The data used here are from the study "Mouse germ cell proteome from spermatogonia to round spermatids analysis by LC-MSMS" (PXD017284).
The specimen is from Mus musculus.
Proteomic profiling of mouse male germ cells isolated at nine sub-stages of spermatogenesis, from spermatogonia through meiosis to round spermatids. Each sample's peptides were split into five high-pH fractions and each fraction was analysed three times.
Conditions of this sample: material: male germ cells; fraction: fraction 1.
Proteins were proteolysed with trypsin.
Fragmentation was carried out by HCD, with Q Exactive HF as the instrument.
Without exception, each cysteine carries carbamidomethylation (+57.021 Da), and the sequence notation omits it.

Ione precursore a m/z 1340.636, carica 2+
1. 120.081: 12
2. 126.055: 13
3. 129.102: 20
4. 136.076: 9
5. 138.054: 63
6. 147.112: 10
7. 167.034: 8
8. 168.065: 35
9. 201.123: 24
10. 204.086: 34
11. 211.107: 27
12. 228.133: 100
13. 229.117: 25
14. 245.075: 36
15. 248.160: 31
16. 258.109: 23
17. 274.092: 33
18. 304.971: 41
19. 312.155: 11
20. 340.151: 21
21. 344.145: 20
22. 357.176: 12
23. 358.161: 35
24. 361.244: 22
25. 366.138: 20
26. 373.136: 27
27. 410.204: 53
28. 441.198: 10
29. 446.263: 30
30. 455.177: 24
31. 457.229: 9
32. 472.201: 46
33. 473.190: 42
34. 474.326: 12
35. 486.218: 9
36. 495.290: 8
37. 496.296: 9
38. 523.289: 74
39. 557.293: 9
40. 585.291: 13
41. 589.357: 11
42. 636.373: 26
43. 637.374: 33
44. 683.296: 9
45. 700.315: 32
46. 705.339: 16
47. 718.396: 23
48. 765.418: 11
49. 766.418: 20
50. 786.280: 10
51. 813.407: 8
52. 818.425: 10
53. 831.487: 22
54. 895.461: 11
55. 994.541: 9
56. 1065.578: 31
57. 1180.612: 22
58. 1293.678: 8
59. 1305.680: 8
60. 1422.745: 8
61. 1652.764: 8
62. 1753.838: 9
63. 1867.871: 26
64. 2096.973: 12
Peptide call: VQEDIDINTDDELDAYIEDLITK 99%
Monoisotopic mass: 2679.2651 Da | Share of listed intensity explained: 50% | Backbone bonds with an ion: 20 of 22 | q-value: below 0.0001 | Source protein: ATPase MORC2A (Morc2a, Q69ZX6) | Location: 1006-1028
Fragment matches: 147.11: y1, 248.16: y2, 361.24: y3, 474.33: y4, 589.36: y5, 718.40: y6, 831.49: y7, 994.54: y8, 1065.58: y9, 1180.61: y10, 1293.68: y11, 1422.75: y12, 1652.76: y14, 1753.84: y15, 1867.87: y16, 228.13: b2, 357.18: b3, 472.20: b4, 585.29: b5, 700.32: b6, 813.41: b7, 129.10: y1-H2O, 211.11: b2-NH3, 340.15: b3-NH3, 455.18: b4-NH3, 683.30: b6-NH3, 557.29: a5, 344.15: DID internal, 358.16: EDI internal, 373.14: QED internal, 457.23: DIDI internal, 473.19: EDID internal, 486.22: QEDI internal, 136.08: imm Y